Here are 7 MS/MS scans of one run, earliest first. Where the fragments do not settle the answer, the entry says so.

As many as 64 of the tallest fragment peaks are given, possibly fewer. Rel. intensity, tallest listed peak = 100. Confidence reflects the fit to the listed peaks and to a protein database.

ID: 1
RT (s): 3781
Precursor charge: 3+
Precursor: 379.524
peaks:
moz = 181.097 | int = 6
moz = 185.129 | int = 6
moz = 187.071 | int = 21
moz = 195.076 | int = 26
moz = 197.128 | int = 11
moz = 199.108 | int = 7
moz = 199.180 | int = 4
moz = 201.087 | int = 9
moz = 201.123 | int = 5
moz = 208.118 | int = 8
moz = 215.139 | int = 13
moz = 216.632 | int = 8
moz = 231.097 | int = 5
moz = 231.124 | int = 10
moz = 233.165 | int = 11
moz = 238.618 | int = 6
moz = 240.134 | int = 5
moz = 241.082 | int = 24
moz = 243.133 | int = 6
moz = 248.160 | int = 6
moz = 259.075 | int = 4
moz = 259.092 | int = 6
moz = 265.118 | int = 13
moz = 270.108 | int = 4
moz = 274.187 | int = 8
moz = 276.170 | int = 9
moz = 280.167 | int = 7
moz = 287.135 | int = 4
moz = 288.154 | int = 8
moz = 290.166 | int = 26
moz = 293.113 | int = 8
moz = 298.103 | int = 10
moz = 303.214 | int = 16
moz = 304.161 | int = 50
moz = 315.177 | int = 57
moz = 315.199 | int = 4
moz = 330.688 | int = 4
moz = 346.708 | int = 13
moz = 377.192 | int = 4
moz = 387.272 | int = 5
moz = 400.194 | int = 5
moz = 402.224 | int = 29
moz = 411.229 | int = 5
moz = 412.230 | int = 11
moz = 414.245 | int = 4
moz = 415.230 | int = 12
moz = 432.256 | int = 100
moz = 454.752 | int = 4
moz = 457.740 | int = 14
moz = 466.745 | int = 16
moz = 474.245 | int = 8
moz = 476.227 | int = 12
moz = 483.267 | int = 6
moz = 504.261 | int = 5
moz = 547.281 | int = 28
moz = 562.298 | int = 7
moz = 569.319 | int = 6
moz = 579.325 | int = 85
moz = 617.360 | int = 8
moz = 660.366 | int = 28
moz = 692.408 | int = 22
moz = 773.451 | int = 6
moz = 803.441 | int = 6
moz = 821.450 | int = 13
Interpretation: EGEELFKER
Confidence: firm, 99%
Molecular formula: C49H77N13O18; Precursor neutral mass: 1135.550 Da
Ion assignments: b_2 (187.071), y_3-NH3^2 (208.118), EL-CO internal (215.139), y_3^2 (216.632), EE-CO internal (231.097), EE-H2O internal (241.082), EL internal (243.133), EE internal (259.092), FK internal (276.170), y_2-NH3 (287.135), y_4^2 (290.166), b_3-H2O (298.103), y_2 (304.161), y_5^2 (346.708), y_6-H2O^2 (402.224), y_6^2 (411.229), y_3-H2O (414.245), y_3-NH3 (415.230), y_3 (432.256), y_7-H2O^2 (466.745), y_8^2 (504.261), y_4-NH3 (562.298), y_4 (579.325), y_5 (692.408), y_6-H2O (803.441), y_6 (821.450)

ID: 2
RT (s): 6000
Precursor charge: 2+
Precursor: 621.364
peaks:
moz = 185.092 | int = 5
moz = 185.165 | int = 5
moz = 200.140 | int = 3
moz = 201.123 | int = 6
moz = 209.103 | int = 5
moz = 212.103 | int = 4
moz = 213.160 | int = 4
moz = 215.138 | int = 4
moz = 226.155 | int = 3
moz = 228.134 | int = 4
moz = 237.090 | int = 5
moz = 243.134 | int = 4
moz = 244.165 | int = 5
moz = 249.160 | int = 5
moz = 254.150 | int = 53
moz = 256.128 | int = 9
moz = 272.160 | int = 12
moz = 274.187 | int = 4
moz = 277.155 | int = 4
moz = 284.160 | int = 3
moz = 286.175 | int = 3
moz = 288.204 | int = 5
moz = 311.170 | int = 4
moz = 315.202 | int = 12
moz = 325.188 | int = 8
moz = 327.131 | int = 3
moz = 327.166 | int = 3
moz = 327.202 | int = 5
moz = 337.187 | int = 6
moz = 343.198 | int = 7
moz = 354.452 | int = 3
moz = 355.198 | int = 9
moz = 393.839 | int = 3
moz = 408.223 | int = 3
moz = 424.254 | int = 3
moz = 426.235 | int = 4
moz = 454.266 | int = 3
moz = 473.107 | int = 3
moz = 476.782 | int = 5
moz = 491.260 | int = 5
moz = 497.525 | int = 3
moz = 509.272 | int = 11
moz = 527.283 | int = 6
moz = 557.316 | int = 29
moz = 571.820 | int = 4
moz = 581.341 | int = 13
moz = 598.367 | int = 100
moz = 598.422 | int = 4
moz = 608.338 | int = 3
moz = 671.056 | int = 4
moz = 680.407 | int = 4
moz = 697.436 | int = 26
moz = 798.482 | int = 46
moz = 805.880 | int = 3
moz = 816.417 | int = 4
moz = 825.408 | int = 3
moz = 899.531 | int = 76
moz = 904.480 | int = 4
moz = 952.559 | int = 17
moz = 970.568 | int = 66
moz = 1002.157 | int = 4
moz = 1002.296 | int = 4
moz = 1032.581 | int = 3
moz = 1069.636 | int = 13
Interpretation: ATVATTVPNLVR
Confidence: firm, 99%
Molecular formula: C54H96N16O17; Precursor neutral mass: 1240.713 Da
Ion assignments: LV-CO internal (185.165), NL-CO internal (200.140), TV internal (201.123), PN internal (212.103), LV internal (213.160), NL internal (228.134), a_3 (244.165), b_3-H2O (254.150), b_3 (272.160), y_2 (274.187), VPN internal (311.170), a_4 (315.202), b_4-H2O (325.188), NLV internal (327.202), b_4 (343.198), VPNL internal (424.254), b_5-H2O (426.235), y_9-H2O^2 (476.782), b_6-H2O (527.283), y_5-NH3 (581.341), y_5 (598.367), y_6-NH3 (680.407), y_6 (697.436), y_7 (798.482), y_8 (899.531), y_9-H2O (952.559), y_9 (970.568), y_10 (1069.636)

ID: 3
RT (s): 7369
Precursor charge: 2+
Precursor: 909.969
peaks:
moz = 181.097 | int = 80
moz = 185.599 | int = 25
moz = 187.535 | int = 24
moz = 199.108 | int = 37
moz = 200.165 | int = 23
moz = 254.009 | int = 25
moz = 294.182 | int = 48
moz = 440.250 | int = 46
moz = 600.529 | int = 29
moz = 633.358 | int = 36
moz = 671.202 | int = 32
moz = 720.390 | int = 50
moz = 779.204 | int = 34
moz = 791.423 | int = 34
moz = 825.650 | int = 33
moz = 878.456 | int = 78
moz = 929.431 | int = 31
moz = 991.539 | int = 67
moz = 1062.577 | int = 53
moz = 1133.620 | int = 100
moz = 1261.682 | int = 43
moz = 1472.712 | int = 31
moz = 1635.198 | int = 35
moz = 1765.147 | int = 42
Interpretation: MDPTLQAALSASSGQITK
Confidence: good, 90%
Molecular formula: C76H131N21O28S; Precursor neutral mass: 1817.923 Da
Ion assignments: PT-H2O internal (181.097), PT internal (199.108), PTLQ internal (440.250), y_6 (633.358), y_7 (720.390), y_8 (791.423), y_9 (878.456), y_10 (991.539), y_11 (1062.577), y_12 (1133.620), y_13 (1261.682)

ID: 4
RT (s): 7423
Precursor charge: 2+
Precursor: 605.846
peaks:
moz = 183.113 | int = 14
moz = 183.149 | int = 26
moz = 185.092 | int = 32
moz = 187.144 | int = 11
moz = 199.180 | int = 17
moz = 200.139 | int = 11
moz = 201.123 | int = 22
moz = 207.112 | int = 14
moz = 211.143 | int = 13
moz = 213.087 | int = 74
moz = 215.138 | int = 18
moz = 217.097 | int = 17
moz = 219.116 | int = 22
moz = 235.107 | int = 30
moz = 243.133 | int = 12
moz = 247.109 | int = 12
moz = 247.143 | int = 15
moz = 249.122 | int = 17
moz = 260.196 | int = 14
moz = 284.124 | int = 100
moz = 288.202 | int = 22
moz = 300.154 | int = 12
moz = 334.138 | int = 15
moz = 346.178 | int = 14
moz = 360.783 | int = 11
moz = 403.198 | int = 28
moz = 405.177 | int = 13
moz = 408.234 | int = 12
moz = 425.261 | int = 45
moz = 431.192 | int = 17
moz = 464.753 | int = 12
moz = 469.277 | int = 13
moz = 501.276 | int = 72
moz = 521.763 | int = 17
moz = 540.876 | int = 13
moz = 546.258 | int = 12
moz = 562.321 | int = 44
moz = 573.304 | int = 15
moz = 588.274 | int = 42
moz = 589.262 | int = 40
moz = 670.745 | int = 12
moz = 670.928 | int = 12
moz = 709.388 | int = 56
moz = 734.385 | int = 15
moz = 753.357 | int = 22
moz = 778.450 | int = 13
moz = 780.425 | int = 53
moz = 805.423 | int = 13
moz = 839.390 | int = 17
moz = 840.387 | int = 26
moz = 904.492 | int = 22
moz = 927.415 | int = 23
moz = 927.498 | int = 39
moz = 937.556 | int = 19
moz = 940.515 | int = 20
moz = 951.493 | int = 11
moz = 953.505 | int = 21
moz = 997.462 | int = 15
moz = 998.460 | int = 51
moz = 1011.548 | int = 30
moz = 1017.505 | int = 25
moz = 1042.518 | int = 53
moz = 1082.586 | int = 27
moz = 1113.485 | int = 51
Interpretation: KAAYAIDAFLK
Confidence: good, 90%
Molecular formula: C58H91N13O15; Precursor neutral mass: 1209.677 Da
Ion assignments: b_2-NH3 (183.113), b_2 (200.139), y_2 (260.196), y_8 (940.515), b_9 (951.493), y_9 (1011.548), y_10 (1082.586)

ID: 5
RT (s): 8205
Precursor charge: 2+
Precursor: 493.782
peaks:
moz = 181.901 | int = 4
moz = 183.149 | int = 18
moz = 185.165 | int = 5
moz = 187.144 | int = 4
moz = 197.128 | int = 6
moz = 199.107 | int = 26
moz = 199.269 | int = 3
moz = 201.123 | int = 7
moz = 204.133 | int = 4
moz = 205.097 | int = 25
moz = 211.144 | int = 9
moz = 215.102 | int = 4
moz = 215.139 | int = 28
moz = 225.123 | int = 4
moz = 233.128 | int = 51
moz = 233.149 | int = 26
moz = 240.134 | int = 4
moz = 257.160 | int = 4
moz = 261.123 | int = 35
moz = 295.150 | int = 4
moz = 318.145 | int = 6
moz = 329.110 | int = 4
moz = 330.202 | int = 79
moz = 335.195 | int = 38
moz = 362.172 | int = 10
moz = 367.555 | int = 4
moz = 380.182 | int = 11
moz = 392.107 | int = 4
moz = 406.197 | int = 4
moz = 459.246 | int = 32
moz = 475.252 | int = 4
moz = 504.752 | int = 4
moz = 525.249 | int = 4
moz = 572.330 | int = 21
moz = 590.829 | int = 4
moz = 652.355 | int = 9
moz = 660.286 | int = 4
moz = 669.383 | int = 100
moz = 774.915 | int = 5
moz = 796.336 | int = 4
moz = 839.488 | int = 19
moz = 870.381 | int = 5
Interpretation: FGLPLFHR
Confidence: firm, 99%
Molecular formula: C49H71N13O9; Precursor neutral mass: 985.549 Da
Ion assignments: b_2 (205.097), y_2-NH3 (295.150), y_5^2 (335.195), y_3 (459.246), y_4 (572.330), y_5-NH3 (652.355), y_5 (669.383), y_7 (839.488)

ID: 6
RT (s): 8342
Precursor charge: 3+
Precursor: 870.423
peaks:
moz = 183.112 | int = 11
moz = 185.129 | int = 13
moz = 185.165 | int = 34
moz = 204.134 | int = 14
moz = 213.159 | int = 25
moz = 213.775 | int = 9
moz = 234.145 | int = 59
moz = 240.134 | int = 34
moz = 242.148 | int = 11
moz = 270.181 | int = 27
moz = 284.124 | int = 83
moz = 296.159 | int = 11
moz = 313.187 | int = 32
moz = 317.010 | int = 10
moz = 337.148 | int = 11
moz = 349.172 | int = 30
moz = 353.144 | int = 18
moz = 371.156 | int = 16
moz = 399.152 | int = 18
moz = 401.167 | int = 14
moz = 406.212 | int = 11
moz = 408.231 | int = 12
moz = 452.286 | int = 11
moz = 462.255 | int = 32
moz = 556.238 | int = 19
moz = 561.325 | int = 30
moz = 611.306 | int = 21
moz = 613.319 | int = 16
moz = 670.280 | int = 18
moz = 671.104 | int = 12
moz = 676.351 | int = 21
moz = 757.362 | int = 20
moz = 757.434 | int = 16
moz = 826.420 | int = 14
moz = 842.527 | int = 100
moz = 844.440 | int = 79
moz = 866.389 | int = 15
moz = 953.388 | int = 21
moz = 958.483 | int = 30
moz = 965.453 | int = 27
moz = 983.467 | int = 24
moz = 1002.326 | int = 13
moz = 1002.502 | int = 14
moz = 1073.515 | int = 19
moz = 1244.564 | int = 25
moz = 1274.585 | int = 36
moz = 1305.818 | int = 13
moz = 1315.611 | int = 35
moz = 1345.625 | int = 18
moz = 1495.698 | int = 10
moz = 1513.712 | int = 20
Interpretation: VIGIDDPADSIPAASNDNPADVLDSK
Confidence: firm, 99%
Molecular formula: C110H177N29O44; Precursor neutral mass: 2608.247 Da
Ion assignments: a_2 (185.165), b_2 (213.159), y_2 (234.145), PAA internal (240.134), b_3 (270.181), DPA internal (284.124), y_3 (349.172), PADS internal (371.156), DDPA internal (399.152), GIDD internal (401.167), y_4 (462.255), PAASND internal (556.238), y_5 (561.325), PADVLD internal (611.306), b_6 (613.319), y_6 (676.351), y_15^2 (757.362), y_8 (844.440), y_9 (958.483), b_10-H2O (965.453), b_10 (983.467), y_10 (1073.515), y_12 (1274.585), y_13 (1345.625), y_15-H2O (1495.698), y_15 (1513.712)

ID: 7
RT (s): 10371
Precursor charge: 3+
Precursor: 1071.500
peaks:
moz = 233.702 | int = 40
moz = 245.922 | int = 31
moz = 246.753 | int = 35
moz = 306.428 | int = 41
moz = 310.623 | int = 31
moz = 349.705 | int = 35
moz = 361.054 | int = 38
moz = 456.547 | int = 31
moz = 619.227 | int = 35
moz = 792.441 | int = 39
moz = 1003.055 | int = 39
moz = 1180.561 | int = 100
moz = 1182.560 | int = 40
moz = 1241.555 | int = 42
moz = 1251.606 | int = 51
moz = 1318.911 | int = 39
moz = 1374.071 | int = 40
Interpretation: M(ox)LYDNAQLAASYLEAYQASGDELFANTAR
Confidence: tentative, 60%
Not ruled out: another sequence or form - tentative, 40%
Precursor neutral mass: 3211.478 Da
Ion assignments: y_7 (792.441), y_11 (1180.561), y_12 (1251.606)

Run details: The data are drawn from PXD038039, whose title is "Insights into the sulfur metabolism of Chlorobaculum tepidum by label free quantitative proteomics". The biological material was derived from Chlorobaculum tepidum TLS. Lysis in S-TRAP buffer, TCEP/IAA, S-TRAP digestion, C18 desalting; nanoLC (C18, 45 min gradient for globules, 180 min for cells) on Orbitrap Fusion Lumos, DDA, HCD. Sample details: material: whole cell lysate; time: 40 hours post incubation. Digestion: trypsin. MS2 fragmentation method: HCD.